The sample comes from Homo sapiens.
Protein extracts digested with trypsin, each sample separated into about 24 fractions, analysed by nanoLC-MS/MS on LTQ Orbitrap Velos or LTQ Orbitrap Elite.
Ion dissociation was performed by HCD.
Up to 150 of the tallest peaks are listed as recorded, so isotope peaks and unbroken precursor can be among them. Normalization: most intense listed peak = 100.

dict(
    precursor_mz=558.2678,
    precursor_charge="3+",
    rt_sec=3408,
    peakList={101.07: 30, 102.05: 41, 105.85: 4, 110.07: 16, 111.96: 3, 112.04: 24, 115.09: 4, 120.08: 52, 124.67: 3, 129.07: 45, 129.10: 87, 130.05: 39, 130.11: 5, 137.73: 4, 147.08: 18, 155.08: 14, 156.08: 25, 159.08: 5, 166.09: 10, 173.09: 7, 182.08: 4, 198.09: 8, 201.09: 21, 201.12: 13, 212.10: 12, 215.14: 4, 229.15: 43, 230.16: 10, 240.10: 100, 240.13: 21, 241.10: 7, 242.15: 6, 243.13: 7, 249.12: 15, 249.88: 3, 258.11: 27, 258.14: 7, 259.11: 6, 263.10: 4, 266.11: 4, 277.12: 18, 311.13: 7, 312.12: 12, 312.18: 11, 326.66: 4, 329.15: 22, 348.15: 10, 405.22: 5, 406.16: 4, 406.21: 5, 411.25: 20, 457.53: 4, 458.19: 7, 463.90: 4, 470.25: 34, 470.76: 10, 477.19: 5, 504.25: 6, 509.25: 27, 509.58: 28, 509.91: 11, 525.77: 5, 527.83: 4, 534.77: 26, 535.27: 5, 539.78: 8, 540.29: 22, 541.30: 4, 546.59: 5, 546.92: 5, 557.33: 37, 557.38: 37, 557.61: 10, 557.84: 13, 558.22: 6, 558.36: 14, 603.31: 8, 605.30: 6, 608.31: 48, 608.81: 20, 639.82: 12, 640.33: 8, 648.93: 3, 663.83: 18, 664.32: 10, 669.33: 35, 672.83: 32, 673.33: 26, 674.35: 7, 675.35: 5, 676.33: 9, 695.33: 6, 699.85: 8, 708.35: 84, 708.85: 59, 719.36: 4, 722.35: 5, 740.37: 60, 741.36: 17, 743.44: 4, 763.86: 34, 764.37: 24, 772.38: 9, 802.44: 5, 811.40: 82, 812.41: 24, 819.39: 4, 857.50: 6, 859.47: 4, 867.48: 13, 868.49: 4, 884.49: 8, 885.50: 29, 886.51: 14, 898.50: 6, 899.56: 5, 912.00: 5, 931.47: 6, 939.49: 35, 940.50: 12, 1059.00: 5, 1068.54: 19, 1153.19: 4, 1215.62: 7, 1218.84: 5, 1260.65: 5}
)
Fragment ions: imm. Q 101.07, a(1) 102.05, imm. H 110.07, imm. F 120.08, b(1) 130.05, y(1) 156.08, internal AE-CO 173.09, internal AE 201.09, b(2)-H2O 240.10, internal EK-H2O 240.13, b(2)-H2O isotope 241.10, internal EF-CO 249.12, b(2) 258.11, internal EK 258.14, internal EF-H2O 259.11, internal EF 277.12, b(3)-H2O 311.13, b(3)-NH3 312.12, y(2) 312.18, b(3) 329.15, internal AEF 348.15, internal EFE 406.16, y(7)(2+) 406.21, y(3) 411.25, b(4) 458.19, y(8)(2+) 470.25, y(8)(2+) isotope 470.76, internal AEFE 477.19, y(9)-H2O(2+) 525.77, y(9)(2+) 534.77, y(9)(2+) isotope 535.27, y(4) 540.29, y(10)(2+) 608.31, y(10)(2+) isotope 608.81, y(11)-H2O(2+) 663.83, y(5) 669.33, y(11)(2+) 672.83, y(11)(2+) isotope 673.33, y(12)(2+) 708.35, y(12)(2+) isotope 708.85, y(6)-H2O 722.35, y(6) 740.37, y(6) isotope 741.36, y(13)-NH3(2+) 763.86, y(13)-NH3(2+) isotope 764.37, y(13)(2+) 772.38, y(7) 811.40, y(7) isotope 812.41, y(8) 939.49, y(8) isotope 940.50, y(9) 1068.54, y(10) 1215.62
Top candidate: (+42.01)-SQAEFEKAAEEVRH
Assignment confidence: 99%
Molecular formula: C71H109N21O26; Mass error: -2.2 ppm; Share of listed intensity explained: 62%; Bonds covered: 13 of 13; Source protein: Acyl-CoA-binding protein (DBI, P07108); Residues: 2-15; Protein's organism: Homo sapiens; Observed mass: 1671.782 Da; Order not shown by the fragments: none